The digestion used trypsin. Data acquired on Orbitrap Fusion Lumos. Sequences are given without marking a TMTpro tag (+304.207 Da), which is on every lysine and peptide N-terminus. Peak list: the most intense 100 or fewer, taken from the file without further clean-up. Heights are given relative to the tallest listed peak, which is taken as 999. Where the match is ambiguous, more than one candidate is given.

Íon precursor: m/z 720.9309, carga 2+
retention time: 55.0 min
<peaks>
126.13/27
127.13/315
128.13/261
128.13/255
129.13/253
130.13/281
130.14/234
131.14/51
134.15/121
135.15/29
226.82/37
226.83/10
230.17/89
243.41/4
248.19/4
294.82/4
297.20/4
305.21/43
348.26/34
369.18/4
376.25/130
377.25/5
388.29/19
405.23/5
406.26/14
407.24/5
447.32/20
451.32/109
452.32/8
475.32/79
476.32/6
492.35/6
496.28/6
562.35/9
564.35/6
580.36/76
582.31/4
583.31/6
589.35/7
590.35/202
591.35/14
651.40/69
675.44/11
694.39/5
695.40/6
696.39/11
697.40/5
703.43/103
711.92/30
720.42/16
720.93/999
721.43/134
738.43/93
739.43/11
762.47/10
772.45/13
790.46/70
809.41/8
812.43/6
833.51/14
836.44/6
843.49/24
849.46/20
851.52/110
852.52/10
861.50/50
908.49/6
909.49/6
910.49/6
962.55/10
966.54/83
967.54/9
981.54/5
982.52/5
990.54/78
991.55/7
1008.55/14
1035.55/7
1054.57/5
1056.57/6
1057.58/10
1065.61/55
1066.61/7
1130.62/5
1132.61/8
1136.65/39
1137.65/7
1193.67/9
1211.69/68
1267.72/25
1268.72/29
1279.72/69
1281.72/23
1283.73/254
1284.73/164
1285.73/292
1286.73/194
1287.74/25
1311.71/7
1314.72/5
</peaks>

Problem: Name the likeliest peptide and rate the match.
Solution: AVDLSAEK
ID confidence: confident, 99%
Other contenders: n/a

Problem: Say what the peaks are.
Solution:
y1 451.32
y2 580.36
y3 651.40
y4 738.43
y5 851.52
y6 966.54
y7 1065.61
b1 376.25
b2 475.32
b3 590.35
b4 703.43
b5 790.46
b6 861.50
b7 990.54
y4-H2O 720.42
y5-H2O 833.51
b5-H2O 772.45
b6-H2O 843.49
a1 348.26
a2 447.32
a3 562.35
a4 675.44
a5 762.47
a7 962.55
precursor-H2O++ 711.92
precursor++ 720.93
intact tag 305.21
reporter 126.13
reporter 127.13
reporter 128.13
reporter 128.13
reporter 129.13
reporter 130.13
reporter 130.14
reporter 131.14
reporter 134.15
reporter 135.15
b1 13C 377.25
y1 13C 452.32
b2 13C 476.32
b3 13C 591.35
precursor++ 13C 721.43
y4 13C 739.43
y5 13C 852.52
y6 13C 967.54
b7 13C 991.55
y7 13C 1066.61